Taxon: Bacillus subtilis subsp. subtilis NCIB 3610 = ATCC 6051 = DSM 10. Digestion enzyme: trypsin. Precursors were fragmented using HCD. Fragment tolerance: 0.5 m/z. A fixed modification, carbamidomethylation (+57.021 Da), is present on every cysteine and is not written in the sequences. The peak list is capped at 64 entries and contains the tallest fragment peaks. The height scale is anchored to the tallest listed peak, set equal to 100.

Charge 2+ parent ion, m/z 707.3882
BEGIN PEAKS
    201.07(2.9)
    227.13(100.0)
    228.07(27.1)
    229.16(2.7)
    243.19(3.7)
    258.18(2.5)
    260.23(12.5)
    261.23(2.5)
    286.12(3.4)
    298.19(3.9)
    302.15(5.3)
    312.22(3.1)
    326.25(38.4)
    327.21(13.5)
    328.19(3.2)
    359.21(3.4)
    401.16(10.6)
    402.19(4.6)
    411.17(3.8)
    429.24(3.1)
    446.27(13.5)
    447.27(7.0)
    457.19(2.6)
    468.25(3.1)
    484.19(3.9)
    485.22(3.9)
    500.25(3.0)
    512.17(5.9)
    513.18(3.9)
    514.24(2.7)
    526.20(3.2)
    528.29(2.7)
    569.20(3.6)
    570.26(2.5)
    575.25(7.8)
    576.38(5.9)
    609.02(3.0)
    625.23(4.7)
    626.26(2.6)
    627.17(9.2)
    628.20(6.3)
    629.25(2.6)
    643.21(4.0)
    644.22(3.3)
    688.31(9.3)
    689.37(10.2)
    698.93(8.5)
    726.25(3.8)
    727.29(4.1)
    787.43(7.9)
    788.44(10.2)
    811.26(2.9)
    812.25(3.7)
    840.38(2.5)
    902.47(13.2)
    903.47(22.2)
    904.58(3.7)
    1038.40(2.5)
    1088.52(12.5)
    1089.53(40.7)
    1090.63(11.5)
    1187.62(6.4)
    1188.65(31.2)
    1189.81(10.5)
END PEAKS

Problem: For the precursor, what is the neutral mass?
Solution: 1412.762 Da, from (m/z − 1.00728) × 2.

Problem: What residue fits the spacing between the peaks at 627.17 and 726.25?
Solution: The match is valine (V): gap 99.08, residue mass 99.07.

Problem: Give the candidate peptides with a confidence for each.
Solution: PEVWDVLESVIK, near certain

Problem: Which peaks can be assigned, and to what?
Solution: b2 at 227.13; b3 at 326.25; y4 at 446.27; y8 at 902.47; y2 at 260.23; y9 at 1088.52; y6 at 688.31; b5 at 627.17; y7 at 787.43; y5 at 575.25; y10 at 1187.62; b4 at 512.17; a3 at 298.19; a4 at 484.19; b6 at 726.25; y2-NH3 at 243.19; y3 at 359.21; y4-NH3 at 429.24

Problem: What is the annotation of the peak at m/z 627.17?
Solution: What appears at m/z 627.17 is b5, namely the first 5 residues (PEVWD), charge 1+.

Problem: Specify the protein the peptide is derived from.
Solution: DNA-directed RNA polymerase subunit beta' (rpoC, P37871), residues 395 to 406.